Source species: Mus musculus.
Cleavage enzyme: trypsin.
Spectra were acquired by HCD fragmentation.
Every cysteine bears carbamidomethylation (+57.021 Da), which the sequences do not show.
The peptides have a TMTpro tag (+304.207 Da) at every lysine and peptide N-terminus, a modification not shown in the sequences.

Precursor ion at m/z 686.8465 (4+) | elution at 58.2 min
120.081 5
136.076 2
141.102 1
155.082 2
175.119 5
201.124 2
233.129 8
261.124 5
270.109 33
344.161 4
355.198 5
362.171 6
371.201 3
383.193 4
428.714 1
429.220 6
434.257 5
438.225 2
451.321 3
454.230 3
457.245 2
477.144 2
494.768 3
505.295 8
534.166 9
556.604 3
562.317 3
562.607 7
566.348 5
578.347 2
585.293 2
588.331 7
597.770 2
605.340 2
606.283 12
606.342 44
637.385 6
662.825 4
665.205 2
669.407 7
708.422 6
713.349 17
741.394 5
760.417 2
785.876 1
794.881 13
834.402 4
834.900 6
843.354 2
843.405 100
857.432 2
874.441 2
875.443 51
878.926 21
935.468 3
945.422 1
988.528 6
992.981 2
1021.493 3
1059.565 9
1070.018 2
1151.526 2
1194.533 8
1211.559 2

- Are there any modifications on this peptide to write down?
  No reportable modification.

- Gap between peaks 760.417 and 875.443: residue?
  The residue matching the gap of 115.026 is aspartate (D), residue mass 115.027.

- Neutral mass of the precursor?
  2743.357 Da. Working: subtract the proton mass 1.00728 from the m/z, then multiply by 4.

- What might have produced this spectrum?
  - EATPGDIAPYTIPEEDRHCIR, probability 99%

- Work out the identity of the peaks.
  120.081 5 none
136.076 2 immonium Y
141.102 1 none
155.082 2 PG internal
175.119 5 y1
201.124 2 none
233.129 8 PY-CO internal
261.124 5 PY internal
270.109 33 PGD internal
344.161 4 PYT-H2O internal
355.198 5 none
362.171 6 PYT internal
371.201 3 y5++
383.193 4 PGDI internal
428.714 1 y6++
429.220 6 none
434.257 5 b1
438.225 2 none
451.321 3 none
454.230 3 PGDIA internal
457.245 2 none
477.144 2 none
494.768 3 none
505.295 8 b2
534.166 9 none
556.604 3 none
562.317 3 none
562.607 7 y13+++
566.348 5 none
578.347 2 a3
585.293 2 y4
588.331 7 b3-H2O
597.770 2 y9-NH3++
605.340 2 none
606.283 12 y9++
606.342 44 b3
637.385 6 none
662.825 4 y10++
665.205 2 none
669.407 7 none
708.422 6 none
713.349 17 y11++
741.394 5 y5
760.417 2 b5
785.876 1 y12-H2O++
794.881 13 y12++
834.402 4 y13-H2O++
834.900 6 y13-NH3++
843.354 2 none
843.405 100 y13++
857.432 2 none
874.441 2 none
875.443 51 b6
878.926 21 y14++
935.468 3 y15++
945.422 1 none
988.528 6 b7
992.981 2 y16++
1021.493 3 y17++
1059.565 9 b8
1070.018 2 y18++
1151.526 2 none
1194.533 8 y9-NH3
1211.559 2 y9

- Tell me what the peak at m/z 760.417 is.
  m/z 760.417 is assigned as b5, that is, the first 5 residues (EATPG), charge 1+.